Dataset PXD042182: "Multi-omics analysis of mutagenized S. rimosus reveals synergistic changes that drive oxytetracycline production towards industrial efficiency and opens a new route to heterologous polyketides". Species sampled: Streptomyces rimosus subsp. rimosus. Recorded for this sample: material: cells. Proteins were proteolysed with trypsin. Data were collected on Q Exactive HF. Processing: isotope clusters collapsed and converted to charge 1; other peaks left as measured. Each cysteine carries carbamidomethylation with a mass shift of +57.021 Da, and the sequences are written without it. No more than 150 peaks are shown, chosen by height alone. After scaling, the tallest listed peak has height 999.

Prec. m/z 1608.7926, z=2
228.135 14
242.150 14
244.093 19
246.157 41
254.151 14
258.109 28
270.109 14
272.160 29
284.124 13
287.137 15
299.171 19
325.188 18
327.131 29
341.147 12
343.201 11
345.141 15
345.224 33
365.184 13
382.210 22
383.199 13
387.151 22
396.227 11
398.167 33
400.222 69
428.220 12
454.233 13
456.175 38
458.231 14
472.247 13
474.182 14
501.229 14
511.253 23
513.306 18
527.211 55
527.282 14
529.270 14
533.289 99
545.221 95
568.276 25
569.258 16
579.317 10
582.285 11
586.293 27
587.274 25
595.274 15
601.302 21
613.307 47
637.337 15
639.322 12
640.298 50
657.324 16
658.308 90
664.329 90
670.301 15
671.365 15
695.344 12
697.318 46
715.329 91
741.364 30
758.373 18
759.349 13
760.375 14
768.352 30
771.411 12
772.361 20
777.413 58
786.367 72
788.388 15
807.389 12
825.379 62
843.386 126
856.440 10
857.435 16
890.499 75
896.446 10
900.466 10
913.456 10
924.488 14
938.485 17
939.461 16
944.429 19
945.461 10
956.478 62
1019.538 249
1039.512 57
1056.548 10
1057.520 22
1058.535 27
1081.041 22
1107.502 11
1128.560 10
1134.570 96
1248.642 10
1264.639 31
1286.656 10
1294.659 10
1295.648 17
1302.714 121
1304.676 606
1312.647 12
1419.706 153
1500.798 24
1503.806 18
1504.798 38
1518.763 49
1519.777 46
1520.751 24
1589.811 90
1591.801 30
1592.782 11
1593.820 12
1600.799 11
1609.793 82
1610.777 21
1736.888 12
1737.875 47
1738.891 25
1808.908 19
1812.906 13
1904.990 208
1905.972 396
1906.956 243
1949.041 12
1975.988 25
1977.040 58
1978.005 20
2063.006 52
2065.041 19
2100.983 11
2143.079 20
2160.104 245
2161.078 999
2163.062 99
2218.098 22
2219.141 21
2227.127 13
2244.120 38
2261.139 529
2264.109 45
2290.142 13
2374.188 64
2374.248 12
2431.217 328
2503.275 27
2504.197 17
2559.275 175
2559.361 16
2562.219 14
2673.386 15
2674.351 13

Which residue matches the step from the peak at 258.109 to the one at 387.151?
A gap of 129.042 fits glutamate (E), residue mass 129.043.

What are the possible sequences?
* ADAESALGAGITPSAPAFAVDGIDELLMGMVAR: 99%

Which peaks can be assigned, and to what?
1304.676,y12
2261.139,y22
2431.217,y24
1019.538,y9
2160.104,y21
1904.990,y18
2559.275,y26
1419.706,y13
843.386,b10
533.289,y5
1134.570,y10
545.221,b6
715.329,b8
1589.811,y15
664.329,y6
658.308,b7
890.499,y8
786.367,b9
825.379,b10-H2O
956.478,b11
777.413,y7
1039.512,b12-H2O
527.211,b6-H2O
640.298,b7-H2O
1518.763,y14
697.318,b8-H2O
1519.777,y14 M+1
246.157,y2
2244.120,y22-NH3
456.175,b5-H2O
345.224,y3
768.352,b9-H2O
272.160,internal SAL
258.109,b3
1975.988,y19
1057.520,b12
387.151,b4
601.302,internal PAFAVD
2143.079,y21-NH3
299.171,internal LGAG
2065.041,b23-H2O
758.373,a9
254.151,internal SAL-H2O
474.182,b5
242.150,internal ALG
1736.888,y16
2374.248,y23
1312.647,b15
343.201,internal AGIT
1286.656,y12-H2O

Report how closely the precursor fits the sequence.
The computed m/z is 1608.7994; the error is therefore -4.2 ppm.

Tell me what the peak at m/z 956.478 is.
m/z 956.478 is labelled b11, which refers to the first 11 residues (ADAESALGAGI), charge 1+.

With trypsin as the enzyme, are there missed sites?
Missed sites: 0.